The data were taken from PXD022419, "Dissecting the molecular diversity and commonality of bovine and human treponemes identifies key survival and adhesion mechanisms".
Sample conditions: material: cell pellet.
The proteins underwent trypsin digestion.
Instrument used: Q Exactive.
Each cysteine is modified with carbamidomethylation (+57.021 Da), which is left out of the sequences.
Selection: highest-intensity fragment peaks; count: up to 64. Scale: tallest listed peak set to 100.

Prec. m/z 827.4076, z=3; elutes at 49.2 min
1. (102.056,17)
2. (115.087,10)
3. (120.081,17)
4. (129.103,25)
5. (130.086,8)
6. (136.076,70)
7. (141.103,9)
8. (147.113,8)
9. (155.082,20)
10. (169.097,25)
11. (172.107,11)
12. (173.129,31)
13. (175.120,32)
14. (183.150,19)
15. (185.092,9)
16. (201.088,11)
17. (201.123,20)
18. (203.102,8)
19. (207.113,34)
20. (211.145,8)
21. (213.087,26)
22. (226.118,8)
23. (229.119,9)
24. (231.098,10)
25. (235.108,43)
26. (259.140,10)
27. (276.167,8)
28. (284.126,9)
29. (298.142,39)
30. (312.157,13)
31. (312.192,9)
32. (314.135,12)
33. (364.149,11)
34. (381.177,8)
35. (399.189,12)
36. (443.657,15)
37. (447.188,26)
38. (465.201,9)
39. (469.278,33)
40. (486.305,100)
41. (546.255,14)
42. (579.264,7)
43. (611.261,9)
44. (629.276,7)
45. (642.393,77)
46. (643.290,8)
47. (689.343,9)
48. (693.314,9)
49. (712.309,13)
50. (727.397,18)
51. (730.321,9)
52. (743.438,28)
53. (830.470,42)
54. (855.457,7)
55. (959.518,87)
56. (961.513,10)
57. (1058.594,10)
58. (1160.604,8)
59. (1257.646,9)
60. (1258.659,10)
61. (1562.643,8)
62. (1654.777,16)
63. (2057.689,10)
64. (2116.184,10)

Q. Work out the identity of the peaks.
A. 102.056 (Imm-E); 136.076 (Imm-Y); 141.103 (int PA-CO); 169.097 (int PA); 173.129 (int TV-CO); 175.120 (y1); 183.150 (int PI-CO); 185.092 (int TT-H2O); 201.088 (int AE); 201.123 (int TV); 203.102 (int TT); 207.113 (a2); 211.145 (int PI); 213.087 (int ET-H2O); 229.119 (int VE); 231.098 (int ET); 235.108 (b2); 259.140 (y2-NH3); 276.167 (y2); 298.142 (int EPA); 312.192 (int PIT); 364.149 (b3); 399.189 (int PAET); 447.188 (b4-H2O); 465.201 (b4); 469.278 (y4-NH3); 486.305 (y4); 546.255 (b5-H2O); 629.276 (int PAETTE); 642.393 (y6); 693.314 (b6); 743.438 (y7); 830.470 (y8); 959.518 (y9); 1058.594 (y10)

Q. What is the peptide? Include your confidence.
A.
1) YAETVEPAETTETVESTGVPITR, almost certain